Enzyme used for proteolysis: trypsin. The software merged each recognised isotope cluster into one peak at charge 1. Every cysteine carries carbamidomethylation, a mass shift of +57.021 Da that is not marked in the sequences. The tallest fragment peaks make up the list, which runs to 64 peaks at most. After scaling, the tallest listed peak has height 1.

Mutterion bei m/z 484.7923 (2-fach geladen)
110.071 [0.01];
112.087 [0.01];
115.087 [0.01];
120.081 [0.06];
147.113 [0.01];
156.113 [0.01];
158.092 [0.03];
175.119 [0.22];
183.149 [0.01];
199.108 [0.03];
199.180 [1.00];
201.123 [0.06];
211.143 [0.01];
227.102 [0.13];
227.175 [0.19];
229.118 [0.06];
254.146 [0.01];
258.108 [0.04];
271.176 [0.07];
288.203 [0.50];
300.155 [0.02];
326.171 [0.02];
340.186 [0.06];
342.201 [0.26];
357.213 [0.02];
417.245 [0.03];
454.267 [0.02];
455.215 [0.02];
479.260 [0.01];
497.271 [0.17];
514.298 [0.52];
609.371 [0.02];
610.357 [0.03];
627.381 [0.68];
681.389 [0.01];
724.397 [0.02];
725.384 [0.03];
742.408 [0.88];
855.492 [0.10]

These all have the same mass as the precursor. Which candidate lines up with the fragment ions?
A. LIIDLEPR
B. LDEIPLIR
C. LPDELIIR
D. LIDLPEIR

D, which is LIDLPEIR. In terms of matched b and y ions, the counts are 5 for A, 5 for B, 7 for C and 9 for D.

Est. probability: 99%
Fragment annotation: [(175.119, "y1"), (288.203, "y2"), (417.245, "y3"), (514.298, "y4"), (627.381, "y5"), (742.408, "y6"), (855.492, "y7"), (227.175, "b2"), (342.201, "b3"), (158.092, "y1-17"), (271.176, "y2-17"), (497.271, "y4-17"), (609.371, "y5-18"), (610.357, "y5-17"), (724.397, "y6-18"), (725.384, "y6-17"), (199.180, "a2"), (183.149, "internal LP-28"), (199.108, "internal PE-28"), (201.123, "internal ID-28"), (211.143, "internal LP"), (227.102, "internal PE"), (229.118, "internal ID"), (326.171, "internal DLP"), (340.186, "internal LPE"), (455.215, "internal DLPE"), (112.087, "imm(R-17)")]